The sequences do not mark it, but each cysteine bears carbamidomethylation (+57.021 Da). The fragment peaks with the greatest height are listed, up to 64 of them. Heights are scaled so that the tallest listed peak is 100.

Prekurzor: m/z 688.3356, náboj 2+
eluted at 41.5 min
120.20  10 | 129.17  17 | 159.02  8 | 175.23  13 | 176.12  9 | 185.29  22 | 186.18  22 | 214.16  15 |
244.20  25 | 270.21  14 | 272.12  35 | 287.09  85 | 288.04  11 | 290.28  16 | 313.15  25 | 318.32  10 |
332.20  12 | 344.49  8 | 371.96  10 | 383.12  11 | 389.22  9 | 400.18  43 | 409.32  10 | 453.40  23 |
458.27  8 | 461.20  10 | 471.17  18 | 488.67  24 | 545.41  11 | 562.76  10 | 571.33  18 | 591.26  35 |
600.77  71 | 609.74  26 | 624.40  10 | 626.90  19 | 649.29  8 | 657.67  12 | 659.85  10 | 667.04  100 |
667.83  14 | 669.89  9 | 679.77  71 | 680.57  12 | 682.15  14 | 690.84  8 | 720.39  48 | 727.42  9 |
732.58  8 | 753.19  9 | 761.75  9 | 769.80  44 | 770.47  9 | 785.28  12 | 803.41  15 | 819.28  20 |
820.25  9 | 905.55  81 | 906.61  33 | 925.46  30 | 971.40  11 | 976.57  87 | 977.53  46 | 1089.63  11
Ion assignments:
* 976.57 = y9
* 287.09 = b2
* 905.55 = y8
* 679.77 = precursor-18^2
* 720.39 = y6
* 977.53 = y9 iso1
* 400.18 = b3
* 591.26 = y5
* 906.61 = y8 iso1
* 313.15 = y3-18
* 453.40 = y8^2
* 471.17 = b4
* 214.16 = y2-18
* 175.23 = y1
* 785.28 = b7
* 383.12 = b3-17
* 1089.63 = y10
* 545.41 = y10^2
* 159.02 = b1
Call: [Carbamyl]-DQLAGKEMEVGR 80%

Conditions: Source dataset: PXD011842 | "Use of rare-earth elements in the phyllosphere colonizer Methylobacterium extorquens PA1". In terms of species, the sample is from Methylorubrum extorquens PA1. Experimental condition: strain: PA1; material: bacterial cells. Peptides were produced with trypsin as the protease. Instrument = Orbitrap Fusion; fragmentation = HCD. Low-resolution MS/MS; allow 0.5 m/z on fragment masses.